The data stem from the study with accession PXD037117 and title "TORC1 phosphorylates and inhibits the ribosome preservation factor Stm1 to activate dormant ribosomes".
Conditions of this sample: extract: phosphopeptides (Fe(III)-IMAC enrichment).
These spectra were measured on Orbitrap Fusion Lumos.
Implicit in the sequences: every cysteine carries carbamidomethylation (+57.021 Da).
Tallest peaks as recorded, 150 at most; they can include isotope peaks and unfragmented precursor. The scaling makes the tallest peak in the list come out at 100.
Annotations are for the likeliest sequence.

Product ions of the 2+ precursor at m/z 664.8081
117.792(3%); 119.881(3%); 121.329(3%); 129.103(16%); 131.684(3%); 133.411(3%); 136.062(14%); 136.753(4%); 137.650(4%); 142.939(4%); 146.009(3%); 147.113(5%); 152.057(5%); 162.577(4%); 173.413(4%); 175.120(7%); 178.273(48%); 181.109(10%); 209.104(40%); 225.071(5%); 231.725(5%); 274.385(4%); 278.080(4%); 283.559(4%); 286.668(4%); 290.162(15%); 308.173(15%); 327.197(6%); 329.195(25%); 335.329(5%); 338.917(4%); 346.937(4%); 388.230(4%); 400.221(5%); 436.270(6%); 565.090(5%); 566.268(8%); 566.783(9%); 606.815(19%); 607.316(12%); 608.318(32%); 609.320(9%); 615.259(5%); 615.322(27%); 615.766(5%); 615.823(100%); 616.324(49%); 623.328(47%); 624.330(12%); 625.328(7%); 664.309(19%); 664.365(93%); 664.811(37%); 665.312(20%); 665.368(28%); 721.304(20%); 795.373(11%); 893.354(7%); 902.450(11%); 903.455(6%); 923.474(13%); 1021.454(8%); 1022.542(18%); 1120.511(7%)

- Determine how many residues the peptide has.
  It has 12 residues.

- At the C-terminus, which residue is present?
  Arginine [R].

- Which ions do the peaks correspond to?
  * 175.12 = y1 +R
* 329.20 = y3 +PG
* 721.30 = y6 +PQS[+79.9663]
* 893.35 = y8 +GD
* 1021.45 = y9 +K
* 1120.51 = y10 +V
* 209.10 = b2 +HA
* 308.17 = b3 +V
* 436.27 = b4 +K
* 608.32 = b6 +GD
* 623.33 = y6-H3PO4
* 795.37 = y8-H3PO4
* 923.47 = y9-H3PO4
* 1022.54 = y10-H3PO4
* 290.16 = b3-H2O
* 902.45 = b9-H3PO4
* 181.11 = a2
* 615.82 = prec-H3PO4++
* 664.81 = prec++
* 400.22 = internal VKGD
* 609.32 = b6 isotope
* 616.32 = prec-H3PO4++ isotope
* 624.33 = y6-H3PO4 isotope
* 625.33 = y6-H3PO4 2nd isotope
* 665.31 = prec++ isotope
* 903.46 = b9-H3PO4 isotope

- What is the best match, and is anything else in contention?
  HAVKGDPQS[+79.9663]PGR
Probability: 0.99
Could also be: -

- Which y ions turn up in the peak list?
  y1, y3, y6, y8, y9 and y10.

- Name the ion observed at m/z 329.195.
  The peak at m/z 329.195 comes from y3, that is, the last 3 residues (PGR), charge 1+.

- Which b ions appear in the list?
  b2, b3, b4 and b6.